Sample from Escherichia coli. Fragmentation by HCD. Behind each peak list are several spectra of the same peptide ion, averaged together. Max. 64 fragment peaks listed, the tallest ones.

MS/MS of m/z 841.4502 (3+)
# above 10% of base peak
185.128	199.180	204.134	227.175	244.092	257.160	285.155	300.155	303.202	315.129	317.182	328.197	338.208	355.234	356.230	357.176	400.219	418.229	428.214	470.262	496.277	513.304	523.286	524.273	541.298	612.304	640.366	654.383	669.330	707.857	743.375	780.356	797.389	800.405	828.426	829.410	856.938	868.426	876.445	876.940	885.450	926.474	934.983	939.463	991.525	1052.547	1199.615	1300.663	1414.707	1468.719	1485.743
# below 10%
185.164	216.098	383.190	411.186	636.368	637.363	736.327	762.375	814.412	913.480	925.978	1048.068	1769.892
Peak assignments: {"y2": 204.134, "y3": 303.202, "y4": 418.229, "y5": 612.304, "y6": 669.330, "y7": 797.389, "y8": 868.426, "y9": 939.463, "y10": 1052.547, "y11": 1199.615, "y12": 1300.663, "y13": 1414.707, "y13^2": 707.857, "y14": 1485.743, "y14^2": 743.375, "y16^2": 828.426, "y17^2": 856.938, "y18": 1769.892, "y18^2": 885.450, "y19^2": 934.983, "y20^2": 991.525, "y21^2": 1048.068, "b2": 185.128, "b3": 300.155, "b4": 428.214, "b5": 541.298, "b6": 654.383, "y4-H2O": 400.219, "y7-NH3": 780.356, "y14-NH3": 1468.719, "y18-H2O^2": 876.445, "y18-NH3^2": 876.940, "y19-H2O^2": 925.978, "y19-NH3^2": 926.474, "b4-NH3": 411.186, "b5-H2O": 523.286, "b5-NH3": 524.273, "b6-H2O": 636.368, "a5": 513.304, "int. LI-CO": 199.180, "int. NT": 216.098, "int. LI": 227.175, "int. DQ": 244.092, "int. GGGI": 285.155, "int. ADQ": 315.129, "int. QLI": 355.234, "int. DQL": 357.176, "int. DQLI": 470.262}
Peptide matches:
  IADQLIVGGGIANTFIAAQGH[+57.0215]DVGK, probability 0.98
Theoretical neutral mass: 2521.3289 Da | Matched intensity: 87% | Residues whose order the peaks leave open: I1-A2, G10-I11, G24-K25